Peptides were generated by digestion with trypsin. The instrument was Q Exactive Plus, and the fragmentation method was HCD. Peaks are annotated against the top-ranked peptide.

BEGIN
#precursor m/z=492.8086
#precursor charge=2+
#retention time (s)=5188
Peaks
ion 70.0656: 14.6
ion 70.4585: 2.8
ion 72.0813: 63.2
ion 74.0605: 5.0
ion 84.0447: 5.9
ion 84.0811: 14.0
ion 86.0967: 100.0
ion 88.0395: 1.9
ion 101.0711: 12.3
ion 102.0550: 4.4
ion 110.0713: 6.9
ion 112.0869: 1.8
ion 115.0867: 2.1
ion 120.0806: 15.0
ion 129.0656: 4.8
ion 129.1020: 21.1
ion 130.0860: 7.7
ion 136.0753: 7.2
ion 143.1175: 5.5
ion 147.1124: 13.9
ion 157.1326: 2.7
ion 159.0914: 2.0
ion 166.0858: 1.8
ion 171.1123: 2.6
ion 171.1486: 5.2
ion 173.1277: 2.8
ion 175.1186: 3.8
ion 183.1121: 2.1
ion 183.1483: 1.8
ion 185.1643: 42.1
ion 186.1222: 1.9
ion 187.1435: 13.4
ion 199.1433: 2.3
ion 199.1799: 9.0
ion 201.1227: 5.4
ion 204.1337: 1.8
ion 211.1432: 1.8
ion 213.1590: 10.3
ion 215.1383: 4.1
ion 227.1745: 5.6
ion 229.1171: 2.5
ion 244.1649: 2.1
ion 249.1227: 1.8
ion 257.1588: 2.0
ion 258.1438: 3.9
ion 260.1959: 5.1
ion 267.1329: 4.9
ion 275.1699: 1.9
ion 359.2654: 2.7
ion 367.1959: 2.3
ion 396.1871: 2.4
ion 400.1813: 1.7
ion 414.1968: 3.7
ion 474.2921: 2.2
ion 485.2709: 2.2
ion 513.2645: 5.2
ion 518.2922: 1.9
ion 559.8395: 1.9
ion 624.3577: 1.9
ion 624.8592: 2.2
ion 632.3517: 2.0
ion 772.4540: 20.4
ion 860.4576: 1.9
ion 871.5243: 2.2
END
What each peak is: 147.1124 y1, 260.1959 y2, 359.2654 y3, 474.2921 y4, 772.4540 y8, 871.5243 y9, 213.1590 b2, 129.1020 y1-H2O, 130.0860 y1-NH3, 185.1643 a2, 101.0711 int GA-CO, 129.0656 int GA, 201.1227 int LD-CO, 229.1171 int LD, 72.0813 Imm-V, 84.0811 Imm-K-NH3, 86.0967 Imm-L/I, 88.0395 Imm-D
Likeliest peptide: LVGGALDVLK
How sure: 98%
Close rivals: none in contention
Elemental formula: C45H81N11O13; Calculated mass: 983.6015 Da; Precursor mass error: +1.1 ppm; Explained intensity: 65%; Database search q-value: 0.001; Order not fixed by the main ion series: G3-L6